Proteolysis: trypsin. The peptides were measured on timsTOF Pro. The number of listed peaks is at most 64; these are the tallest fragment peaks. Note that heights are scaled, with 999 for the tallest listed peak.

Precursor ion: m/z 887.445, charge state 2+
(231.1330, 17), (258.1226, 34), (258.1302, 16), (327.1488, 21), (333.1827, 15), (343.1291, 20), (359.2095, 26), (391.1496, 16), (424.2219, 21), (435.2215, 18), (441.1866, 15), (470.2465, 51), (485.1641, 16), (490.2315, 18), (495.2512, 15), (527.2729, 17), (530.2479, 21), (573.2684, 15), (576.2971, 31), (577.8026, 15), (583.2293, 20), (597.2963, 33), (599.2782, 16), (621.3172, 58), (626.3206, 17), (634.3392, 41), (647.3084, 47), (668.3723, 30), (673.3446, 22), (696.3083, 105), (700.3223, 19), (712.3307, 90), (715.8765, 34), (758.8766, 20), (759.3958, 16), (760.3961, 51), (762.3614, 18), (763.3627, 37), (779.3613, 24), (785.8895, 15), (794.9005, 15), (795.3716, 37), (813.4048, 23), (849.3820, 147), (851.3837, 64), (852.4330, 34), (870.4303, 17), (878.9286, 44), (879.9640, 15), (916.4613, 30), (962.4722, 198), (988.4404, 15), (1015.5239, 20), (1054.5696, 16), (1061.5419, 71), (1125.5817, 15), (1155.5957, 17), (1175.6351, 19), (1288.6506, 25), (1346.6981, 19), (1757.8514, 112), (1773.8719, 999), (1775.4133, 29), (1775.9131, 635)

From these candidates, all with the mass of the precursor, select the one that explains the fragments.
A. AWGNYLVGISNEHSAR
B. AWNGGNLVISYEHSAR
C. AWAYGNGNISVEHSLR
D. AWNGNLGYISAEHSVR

Answer: B (AWNGGNLVISYEHSAR). Count of matched b and y ions: 7 for A, 11 for B, 4 for C and 4 for D.

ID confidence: strong, 90%
Matched peaks: 1773.8719: parent; 962.4722: y8; 849.3820: y7; 696.3083: b7-NH3; 712.3307: b13-H2O²⁺; 1061.5419: y9; 470.2465: y4; 878.9286: parent-NH3²⁺; 795.3716: b8-NH3; 258.1226: b2; 1288.6506: y11; 673.3446: y12²⁺; 758.8766: y14²⁺; 583.2293: b6-NH3; 762.3614: y6; 599.2782: y5; 333.1827: y3